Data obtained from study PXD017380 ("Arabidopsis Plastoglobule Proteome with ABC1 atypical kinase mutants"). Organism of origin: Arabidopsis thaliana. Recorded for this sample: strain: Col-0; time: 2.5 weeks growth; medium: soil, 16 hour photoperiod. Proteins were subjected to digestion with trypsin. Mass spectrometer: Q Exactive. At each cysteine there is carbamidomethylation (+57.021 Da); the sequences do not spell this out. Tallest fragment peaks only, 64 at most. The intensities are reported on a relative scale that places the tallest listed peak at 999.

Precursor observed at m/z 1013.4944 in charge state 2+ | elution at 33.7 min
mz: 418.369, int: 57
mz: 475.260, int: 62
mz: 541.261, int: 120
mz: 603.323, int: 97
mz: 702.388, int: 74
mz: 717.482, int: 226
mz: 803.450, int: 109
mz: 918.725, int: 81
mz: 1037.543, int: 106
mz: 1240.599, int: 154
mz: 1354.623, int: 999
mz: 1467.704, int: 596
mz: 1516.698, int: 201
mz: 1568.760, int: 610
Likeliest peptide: EISQTIDSDSFTVQNSVR, probability 90%
PTMs: none
Chemical formula: C84H136N24O34
Backbone bonds with an ion: 8 of 17
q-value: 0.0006
Observed mass: 2024.974 Da
Matched peaks: 1354.623 = y_12+; 1568.760 = y_14+; 1467.704 = y_13+; 541.261 = b_5-H2O+; 803.450 = y_7+; 1037.543 = y_9+; 603.323 = y_5+; 702.388 = y_6+; 475.260 = y_4+